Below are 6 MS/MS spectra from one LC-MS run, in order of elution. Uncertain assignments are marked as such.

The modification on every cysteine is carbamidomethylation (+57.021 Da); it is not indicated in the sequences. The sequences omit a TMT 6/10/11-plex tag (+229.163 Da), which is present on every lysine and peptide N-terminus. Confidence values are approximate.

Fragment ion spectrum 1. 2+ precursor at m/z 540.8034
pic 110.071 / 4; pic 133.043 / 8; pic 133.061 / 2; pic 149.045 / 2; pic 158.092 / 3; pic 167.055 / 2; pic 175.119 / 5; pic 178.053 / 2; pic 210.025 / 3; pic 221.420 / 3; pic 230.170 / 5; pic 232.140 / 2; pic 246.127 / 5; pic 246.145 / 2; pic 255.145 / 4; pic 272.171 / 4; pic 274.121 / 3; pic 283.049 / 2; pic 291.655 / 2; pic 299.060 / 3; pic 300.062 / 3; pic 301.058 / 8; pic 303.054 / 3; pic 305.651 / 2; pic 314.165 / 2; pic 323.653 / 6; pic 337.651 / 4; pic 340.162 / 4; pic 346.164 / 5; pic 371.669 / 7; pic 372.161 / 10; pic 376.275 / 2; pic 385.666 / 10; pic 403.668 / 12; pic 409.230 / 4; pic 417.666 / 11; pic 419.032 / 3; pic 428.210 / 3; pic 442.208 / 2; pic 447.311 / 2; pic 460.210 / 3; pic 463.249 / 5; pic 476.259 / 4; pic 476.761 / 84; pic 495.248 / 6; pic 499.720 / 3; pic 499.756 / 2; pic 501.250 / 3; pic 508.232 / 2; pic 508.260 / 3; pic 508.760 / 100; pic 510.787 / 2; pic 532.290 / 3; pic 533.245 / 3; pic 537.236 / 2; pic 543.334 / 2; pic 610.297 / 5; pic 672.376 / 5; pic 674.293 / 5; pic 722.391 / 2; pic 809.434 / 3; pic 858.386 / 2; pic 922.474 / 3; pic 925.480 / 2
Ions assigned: 110.071 = imm(H) | 158.092 = y1-NH3+ | 175.119 = y1+ | 230.170 = tag ion | 255.145 = y2-NH3+ | 272.171 = y2+ | 409.230 = y3+ | 532.290 = prec-NH3++ | 543.334 = b3+ | 672.376 = b4+ | 722.391 = y6+ | 809.434 = b5+
Potential peptides: {"EALEHPR": 0.90}
Precursor mass error: -0.4 ppm | Source protein: DNA topoisomerase 1 (topA, A0ABX6NIU0) | Location: 120-126 | Residues the ladder does not order: A2-L3

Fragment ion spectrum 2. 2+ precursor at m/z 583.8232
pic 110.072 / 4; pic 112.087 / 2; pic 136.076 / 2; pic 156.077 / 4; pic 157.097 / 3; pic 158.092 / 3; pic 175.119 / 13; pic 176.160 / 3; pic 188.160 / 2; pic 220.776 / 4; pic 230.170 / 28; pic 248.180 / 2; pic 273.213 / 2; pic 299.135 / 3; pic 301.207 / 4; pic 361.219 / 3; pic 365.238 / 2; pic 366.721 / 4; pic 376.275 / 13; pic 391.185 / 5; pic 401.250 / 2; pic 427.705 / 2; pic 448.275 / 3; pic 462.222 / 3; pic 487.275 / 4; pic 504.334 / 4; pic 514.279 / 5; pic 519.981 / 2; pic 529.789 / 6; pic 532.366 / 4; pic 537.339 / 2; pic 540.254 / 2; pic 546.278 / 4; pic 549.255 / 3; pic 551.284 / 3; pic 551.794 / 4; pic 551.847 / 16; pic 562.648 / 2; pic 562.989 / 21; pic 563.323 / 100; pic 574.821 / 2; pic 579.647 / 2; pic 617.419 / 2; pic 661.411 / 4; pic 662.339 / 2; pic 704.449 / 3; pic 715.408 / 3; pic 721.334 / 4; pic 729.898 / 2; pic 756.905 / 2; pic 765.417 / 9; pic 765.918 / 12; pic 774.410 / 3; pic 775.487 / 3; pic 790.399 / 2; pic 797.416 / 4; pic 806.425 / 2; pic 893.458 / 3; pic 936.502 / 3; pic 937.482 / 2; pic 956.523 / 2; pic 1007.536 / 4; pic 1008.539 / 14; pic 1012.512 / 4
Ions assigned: 112.087 = imm(R-NH3) | 136.076 = imm(Y) | 158.092 = y1-NH3+ | 175.119 = y1+ | 230.170 = tag ion | 361.219 = y3+ | 365.238 = a1+ | 574.821 = prec-H2O++ | 774.410 = y7+ | 806.425 = b5+ | 893.458 = b6+
Potential peptides: {"YGINESVR": 0.90}
Precursor mass error: +2.1 ppm | Source protein: HD domain-containing protein (DQK91_18200, A0A6P1ZFM1) | Location: 170-177 | Residues the ladder does not order: G2-E5

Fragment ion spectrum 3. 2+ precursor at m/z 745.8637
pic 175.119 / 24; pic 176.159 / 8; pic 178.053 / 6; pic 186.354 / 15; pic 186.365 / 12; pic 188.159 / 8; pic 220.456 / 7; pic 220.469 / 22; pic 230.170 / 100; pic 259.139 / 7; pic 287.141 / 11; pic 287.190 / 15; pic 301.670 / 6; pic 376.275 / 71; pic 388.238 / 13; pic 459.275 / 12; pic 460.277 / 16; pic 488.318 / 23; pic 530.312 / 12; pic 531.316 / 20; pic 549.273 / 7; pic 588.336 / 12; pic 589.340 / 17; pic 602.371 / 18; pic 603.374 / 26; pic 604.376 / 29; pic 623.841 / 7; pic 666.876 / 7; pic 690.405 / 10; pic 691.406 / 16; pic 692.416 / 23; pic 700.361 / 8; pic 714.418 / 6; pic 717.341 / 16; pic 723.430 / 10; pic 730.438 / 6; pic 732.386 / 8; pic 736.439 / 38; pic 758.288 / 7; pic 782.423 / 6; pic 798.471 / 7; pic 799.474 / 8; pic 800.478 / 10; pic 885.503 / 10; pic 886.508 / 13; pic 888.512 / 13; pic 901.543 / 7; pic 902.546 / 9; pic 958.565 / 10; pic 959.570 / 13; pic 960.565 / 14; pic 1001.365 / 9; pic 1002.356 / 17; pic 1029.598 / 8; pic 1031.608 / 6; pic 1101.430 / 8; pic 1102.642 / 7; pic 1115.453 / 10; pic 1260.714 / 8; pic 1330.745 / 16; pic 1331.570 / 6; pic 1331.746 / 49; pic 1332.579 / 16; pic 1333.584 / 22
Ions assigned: 230.170 = tag ion | 287.190 = b1+ | 376.275 = y1+ | 549.273 = b3+ | 782.423 = y4+ | 1115.453 = b7+
Potential peptides: {"GMMCYQDK": 0.90}
Precursor mass error: -0.3 ppm | Source protein: Thioredoxin reductase (trxB, A0A6P1ZID3) | Location: 180-187 | Residues the ladder does not order: Y5-D7

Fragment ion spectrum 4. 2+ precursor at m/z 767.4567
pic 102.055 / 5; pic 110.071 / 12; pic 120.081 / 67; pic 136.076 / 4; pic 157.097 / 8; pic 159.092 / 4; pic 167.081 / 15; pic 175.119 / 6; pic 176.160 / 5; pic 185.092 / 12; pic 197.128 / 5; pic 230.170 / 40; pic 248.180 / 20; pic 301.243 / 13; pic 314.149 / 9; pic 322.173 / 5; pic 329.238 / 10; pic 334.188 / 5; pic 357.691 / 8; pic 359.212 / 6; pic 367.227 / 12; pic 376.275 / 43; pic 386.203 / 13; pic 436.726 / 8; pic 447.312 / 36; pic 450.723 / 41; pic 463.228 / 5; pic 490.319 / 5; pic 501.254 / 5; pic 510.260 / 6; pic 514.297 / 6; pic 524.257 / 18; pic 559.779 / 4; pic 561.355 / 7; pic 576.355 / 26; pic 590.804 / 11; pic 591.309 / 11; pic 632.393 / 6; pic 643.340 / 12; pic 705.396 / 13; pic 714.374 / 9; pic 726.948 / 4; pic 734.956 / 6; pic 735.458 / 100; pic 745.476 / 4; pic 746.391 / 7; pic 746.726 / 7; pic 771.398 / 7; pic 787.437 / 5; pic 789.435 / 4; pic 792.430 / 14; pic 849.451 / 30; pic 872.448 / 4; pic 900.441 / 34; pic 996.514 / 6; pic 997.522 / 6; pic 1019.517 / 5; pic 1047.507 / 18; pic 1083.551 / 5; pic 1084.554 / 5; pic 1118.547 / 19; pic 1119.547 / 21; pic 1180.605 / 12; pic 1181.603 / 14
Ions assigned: 102.055 = imm(E) | 230.170 = tag ion | 301.243 = a1+ | 329.238 = b1+ | 376.275 = y1+ | 490.319 = y2+ | 561.355 = y3+ | 632.393 = y4+ | 735.458 = prec-CH4SO++ | 745.476 = y5+ | 789.435 = b5+
Potential peptides: {"VM[+15.9949]EALLAANK": 0.90}
Precursor mass error: -0.9 ppm | Source protein: Threonine aldolase (DQK91_20705, A0A6P1ZE43) | Location: 16-25 | Residues the ladder does not order: M2-L5
Another precursor seems to contribute: HFEAGEFAPSFGSEEAK, charge 3, m/z 766.72; its peaks: 447.312 = y2+ | 514.297 = b2+ | 576.355 = y3+ | 643.340 = b3+ | 705.396 = y4+ | 714.374 = b4+ | 771.398 = b5+ | 792.430 = y5+ | 849.451 = y6+ | 900.441 = b6+ | 996.514 = y7+ | 1047.507 = b7+ | 1083.551 = y8+ | 1118.547 = b8+ | 1180.605 = y9+

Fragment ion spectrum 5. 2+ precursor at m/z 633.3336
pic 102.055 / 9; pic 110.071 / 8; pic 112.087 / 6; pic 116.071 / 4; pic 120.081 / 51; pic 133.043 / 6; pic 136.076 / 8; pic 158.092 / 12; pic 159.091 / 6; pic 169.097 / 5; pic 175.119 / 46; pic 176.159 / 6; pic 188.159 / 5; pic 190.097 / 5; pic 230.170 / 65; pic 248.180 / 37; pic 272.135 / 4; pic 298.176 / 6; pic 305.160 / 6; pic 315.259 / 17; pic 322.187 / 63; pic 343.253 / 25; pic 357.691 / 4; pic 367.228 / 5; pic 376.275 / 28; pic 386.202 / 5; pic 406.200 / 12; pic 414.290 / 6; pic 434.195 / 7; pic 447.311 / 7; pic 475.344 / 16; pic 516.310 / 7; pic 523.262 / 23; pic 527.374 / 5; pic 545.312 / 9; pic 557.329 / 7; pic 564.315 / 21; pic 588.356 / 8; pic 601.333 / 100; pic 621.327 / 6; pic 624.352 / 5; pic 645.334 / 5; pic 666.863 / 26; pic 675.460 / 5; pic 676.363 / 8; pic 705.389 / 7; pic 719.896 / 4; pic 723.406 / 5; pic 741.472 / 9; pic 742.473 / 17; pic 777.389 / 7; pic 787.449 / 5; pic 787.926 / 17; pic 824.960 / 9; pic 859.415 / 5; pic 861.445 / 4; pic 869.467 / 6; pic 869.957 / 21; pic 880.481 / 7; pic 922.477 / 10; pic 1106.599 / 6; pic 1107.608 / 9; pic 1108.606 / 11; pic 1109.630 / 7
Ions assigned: 102.055 = imm(E) | 112.087 = imm(R-NH3) | 120.081 = imm(F) | 158.092 = y1-NH3+ | 175.119 = y1+ | 230.170 = tag ion | 305.160 = y2-NH3+ | 315.259 = a1+ | 322.187 = y2+ | 343.253 = b1+ | 557.329 = b3-CH4SO+ | 601.333 = prec-CH4SO++ | 621.327 = b3+ | 645.334 = y5+ | 859.415 = y7-CH4SO+ | 880.481 = b6-CH4SO+
Potential peptides: {"LM[+15.9949]MPPEFR": 0.60, "LMM[+15.9949]PPEFR": 0.40}
Positional isomers that this scan does not fully resolve.
Source protein: Transcriptional regulator MraZ (mraZ, A0A6P1ZMY5) | Location: 17-24

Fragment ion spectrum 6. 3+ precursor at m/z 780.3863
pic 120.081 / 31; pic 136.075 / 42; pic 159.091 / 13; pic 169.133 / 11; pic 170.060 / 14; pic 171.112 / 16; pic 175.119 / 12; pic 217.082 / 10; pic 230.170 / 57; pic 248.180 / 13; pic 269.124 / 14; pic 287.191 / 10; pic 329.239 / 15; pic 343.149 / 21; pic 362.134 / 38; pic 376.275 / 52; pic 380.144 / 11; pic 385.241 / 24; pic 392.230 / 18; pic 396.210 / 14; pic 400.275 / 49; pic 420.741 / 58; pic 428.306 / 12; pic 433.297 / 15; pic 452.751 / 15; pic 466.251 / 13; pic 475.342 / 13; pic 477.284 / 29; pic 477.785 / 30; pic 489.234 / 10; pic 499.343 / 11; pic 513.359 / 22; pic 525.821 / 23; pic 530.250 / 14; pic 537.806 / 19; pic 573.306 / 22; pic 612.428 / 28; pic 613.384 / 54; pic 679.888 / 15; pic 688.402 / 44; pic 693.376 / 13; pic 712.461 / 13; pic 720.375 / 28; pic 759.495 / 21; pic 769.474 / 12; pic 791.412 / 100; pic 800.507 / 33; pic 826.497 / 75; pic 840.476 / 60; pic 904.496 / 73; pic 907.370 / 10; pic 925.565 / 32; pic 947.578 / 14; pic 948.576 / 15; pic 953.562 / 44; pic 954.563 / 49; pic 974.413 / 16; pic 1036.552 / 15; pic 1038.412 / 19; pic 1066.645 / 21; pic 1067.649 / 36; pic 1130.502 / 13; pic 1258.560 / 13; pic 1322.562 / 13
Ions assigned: 120.081 = imm(F) | 175.119 = y1+ | 230.170 = tag ion | 466.251 = y4-CH4SO+ | 530.250 = y4+ | 573.306 = b3+ | 720.375 = b4+ | 791.412 = b5+ | 904.496 = b6+ | 907.370 = y7+ | 974.413 = y8-CH4SO+ | 1038.412 = y8+ | 1130.502 = y10-CH4SO+ | 1258.560 = y12-CH4SO+ | 1322.562 = y12+
Potential peptides: {"DLDFAIIGAGVMDFDHAM[+15.9949]R": 0.99}
Precursor mass error: +3.5 ppm | Residues the ladder does not order: D1-D3, G8-V11, D13-D15, H16-M18
Another precursor seems to contribute: GILVFPEVVK, charge 2, m/z 780.00; its peaks: 376.275 = y1+ | 400.275 = b2+ | 475.342 = y2+ | 513.359 = b3+ | 612.428 = b4+ | 759.495 = b5+ | 800.507 = y5+ | 947.578 = y6+

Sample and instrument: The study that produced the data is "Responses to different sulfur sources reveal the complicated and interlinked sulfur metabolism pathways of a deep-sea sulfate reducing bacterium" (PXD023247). The biological source of the sample is Oceanidesulfovibrio marinus. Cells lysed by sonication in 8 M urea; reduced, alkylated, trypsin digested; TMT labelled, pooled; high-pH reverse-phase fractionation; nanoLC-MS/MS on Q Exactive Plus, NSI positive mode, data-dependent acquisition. Experimental condition: run type: fraction series; strain: CS1; material: cells. The proteins were cleaved with trypsin. Mass spectrometer Q Exactive Plus, fragmentation HCD.